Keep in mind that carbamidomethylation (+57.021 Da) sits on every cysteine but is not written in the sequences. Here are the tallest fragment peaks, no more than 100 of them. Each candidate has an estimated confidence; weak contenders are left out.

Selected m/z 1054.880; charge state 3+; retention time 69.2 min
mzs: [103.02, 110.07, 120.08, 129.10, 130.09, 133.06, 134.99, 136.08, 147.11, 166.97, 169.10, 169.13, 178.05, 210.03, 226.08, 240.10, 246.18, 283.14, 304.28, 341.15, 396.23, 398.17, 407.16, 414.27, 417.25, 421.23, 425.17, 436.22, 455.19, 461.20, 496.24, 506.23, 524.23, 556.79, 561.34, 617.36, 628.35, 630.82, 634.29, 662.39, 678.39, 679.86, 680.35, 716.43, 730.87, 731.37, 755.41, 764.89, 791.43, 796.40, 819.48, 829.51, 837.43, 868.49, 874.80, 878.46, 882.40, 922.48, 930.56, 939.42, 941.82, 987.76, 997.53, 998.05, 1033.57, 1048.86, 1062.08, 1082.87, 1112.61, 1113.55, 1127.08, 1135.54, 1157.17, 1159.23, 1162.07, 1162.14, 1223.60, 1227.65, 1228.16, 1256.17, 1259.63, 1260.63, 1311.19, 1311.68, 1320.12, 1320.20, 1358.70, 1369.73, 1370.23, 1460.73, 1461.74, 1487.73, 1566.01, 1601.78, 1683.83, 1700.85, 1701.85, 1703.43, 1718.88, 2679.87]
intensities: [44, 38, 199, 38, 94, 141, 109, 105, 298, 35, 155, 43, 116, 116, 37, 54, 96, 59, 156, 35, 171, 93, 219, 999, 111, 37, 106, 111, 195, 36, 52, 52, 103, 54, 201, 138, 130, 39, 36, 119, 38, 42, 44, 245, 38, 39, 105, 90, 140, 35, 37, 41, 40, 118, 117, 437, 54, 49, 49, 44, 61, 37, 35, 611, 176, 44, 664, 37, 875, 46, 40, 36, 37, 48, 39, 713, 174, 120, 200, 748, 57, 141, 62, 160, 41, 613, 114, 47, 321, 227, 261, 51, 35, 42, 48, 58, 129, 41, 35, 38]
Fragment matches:
* 628.35 = y10^2+
* 819.48 = y14^2+
* 998.05 = y17^2+
* 1033.57 = y18^2+
* 1062.08 = y19^2+
* 1112.61 = y20^2+
* 1162.14 = y21^2+
* 1227.65 = y22^2+
* 1256.17 = y23^2+
* 1320.20 = y24^2+
* 1369.73 = y25^2+
* 425.17 = b4
* 524.23 = b5
* 939.42 = b9
* 1311.19 = y24-18^2+
* 1311.68 = y24-17^2+
* 407.16 = b4-18
* 506.23 = b5-18
* 634.29 = b6-18
* 496.24 = a5
* 169.10 = int. AP
* 136.08 = Y immonium
* 1228.16 = y22^2+ isotope
Peptide: SSSYVQGMVTGAPMEGLLVPEETLRELLR (90%)
Formula: C137H228N36O45S2
Monoisotopic mass: 3161.6101 Da
Intensity explained: 43%
Bonds covered: 11 of 28
Neutral mass: 3161.618 Da

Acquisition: The biological source of the sample is Homo sapiens. Sample conditions: strain: U2OS; material: cells; method: Q Exactive HF; fraction: F5. The digesting enzyme was trypsin. Fragmentation by HCD.